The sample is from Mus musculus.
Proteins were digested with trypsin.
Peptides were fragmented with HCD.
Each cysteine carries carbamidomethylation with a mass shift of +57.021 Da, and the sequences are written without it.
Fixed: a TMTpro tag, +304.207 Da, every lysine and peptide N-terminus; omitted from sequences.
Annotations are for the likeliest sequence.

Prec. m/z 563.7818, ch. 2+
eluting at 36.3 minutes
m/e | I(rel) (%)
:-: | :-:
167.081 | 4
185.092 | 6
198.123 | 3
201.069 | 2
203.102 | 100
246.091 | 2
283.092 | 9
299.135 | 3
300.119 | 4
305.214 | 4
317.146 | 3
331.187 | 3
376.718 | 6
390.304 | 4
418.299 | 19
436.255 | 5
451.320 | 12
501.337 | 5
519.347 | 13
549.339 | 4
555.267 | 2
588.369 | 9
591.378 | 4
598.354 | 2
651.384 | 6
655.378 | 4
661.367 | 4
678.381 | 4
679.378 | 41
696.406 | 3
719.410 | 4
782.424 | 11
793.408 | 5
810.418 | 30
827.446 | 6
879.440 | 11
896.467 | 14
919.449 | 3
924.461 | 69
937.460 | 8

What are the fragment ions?
* 185.092 = y2-H2O
* 203.102 = y2
* 246.091 = internal MN
* 299.135 = y3-H2O
* 300.119 = y3-NH3
* 305.214 = intact tag
* 317.146 = y3
* 390.304 = a1
* 418.299 = b1
* 501.337 = b2-H2O
* 519.347 = b2
* 555.267 = precursor-NH3++
* 651.384 = a3
* 661.367 = b3-H2O
* 679.378 = b3
* 782.424 = a4
* 810.418 = b4
* 896.467 = a5
* 924.461 = b5

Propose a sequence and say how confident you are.
ITCMNPS
Certainty: 98%

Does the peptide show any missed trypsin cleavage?
The peptide contains none.